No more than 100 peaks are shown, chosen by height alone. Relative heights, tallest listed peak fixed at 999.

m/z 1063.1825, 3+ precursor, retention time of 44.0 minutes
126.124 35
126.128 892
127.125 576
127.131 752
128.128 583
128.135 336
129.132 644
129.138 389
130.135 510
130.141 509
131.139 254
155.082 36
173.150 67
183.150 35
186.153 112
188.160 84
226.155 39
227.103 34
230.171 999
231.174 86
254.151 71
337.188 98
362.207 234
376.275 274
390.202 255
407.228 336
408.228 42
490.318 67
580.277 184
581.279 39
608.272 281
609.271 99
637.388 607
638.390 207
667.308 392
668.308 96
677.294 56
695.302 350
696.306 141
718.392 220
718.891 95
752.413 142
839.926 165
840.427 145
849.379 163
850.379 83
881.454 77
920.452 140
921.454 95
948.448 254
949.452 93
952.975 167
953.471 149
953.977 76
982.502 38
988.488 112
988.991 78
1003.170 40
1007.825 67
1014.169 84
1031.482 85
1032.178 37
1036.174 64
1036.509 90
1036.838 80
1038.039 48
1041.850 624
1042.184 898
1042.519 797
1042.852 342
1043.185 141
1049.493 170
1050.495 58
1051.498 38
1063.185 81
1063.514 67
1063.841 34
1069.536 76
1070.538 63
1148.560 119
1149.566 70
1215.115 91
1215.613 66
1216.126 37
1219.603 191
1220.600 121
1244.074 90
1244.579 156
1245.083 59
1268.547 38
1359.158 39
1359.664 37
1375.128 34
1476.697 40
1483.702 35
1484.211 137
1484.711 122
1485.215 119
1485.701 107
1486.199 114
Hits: {"(tmt)-C(cam)W(diox)SPGVTVAPEM(ox)C(cam)PIRSTEDFNK(tmt)": "75%", "(tmt)-C(cam)W(diox)SPGVTVAP(ox)EMC(cam)PIRSTEDFNK(tmt)": "10%"}
Too few site-determining ions to place the modification firmly.
Fragment ions, assuming the first: tag ion = 230.171 | prec-CH4SO+++ M+1 = 1042.184 | reporter ion = 126.128 | prec-CH4SO+++ M+2 = 1042.519 | reporter ion = 127.131 | reporter ion = 129.132 | prec-CH4SO+++ = 1041.850 | y3 = 637.388 | reporter ion = 128.128 | reporter ion = 127.125 | reporter ion = 130.135 | reporter ion = 130.141 | a3 = 667.308 | reporter ion = 129.138 | b3 = 695.302 | prec-CH4SO+++ M+3 = 1042.852 | reporter ion = 128.135 | b2 = 608.272 | y1 = 376.275 | b1 = 390.202 | reporter ion = 131.139 | b6 = 948.448 | a1 = 362.207 | y10++ = 718.392 | y3 M+1 = 638.390 | b9 = 1219.603 | a2 = 580.277 | b7 = 1049.493 | b5 = 849.379 | y4 = 752.413 | b3 M+1 = 696.306 | a6 = 920.452 | b9 M+1 = 1220.600 | b8 = 1148.560 | b2 M+1 = 609.271 | a3 M+1 = 668.308 | a6 M+1 = 921.454 | y10++ M+1 = 718.891 | b6 M+1 = 949.452 | tag ion M+1 = 231.174 | b7-H2O = 1031.482 | b5 M+1 = 850.379 | prec+++ = 1063.185 | y5 = 881.454 | y7 = 1069.536 | PGV internal = 254.151 | b8 M+1 = 1149.566 | y2 = 490.318 | prec+++ M+1 = 1063.514 | y7 M+1 = 1070.538 | b7 M+1 = 1050.495 | b3-H2O = 677.294 | a2 M+1 = 581.279 | y6 = 982.502 | b7 M+2 = 1051.498 | PG internal = 155.082 | reporter ion = 126.124 | prec+++ M+2 = 1063.841 | PE internal = 227.103

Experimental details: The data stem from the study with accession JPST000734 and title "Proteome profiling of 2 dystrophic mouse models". The specimen is from Mus musculus. Sample conditions: strain: C57BL/6 background; material: tibialis anterior muscle; health: mixed: healthy and Duchenne muscular dystrophy models; time: 80 weeks of age; multiplexed genotypes: wild type, mdx, mdx52 (3 mice each); fraction: IEF fraction 62. The proteins had been digested by trypsin. The fragmentation method was HCD, and the measurements were made on Q Exactive.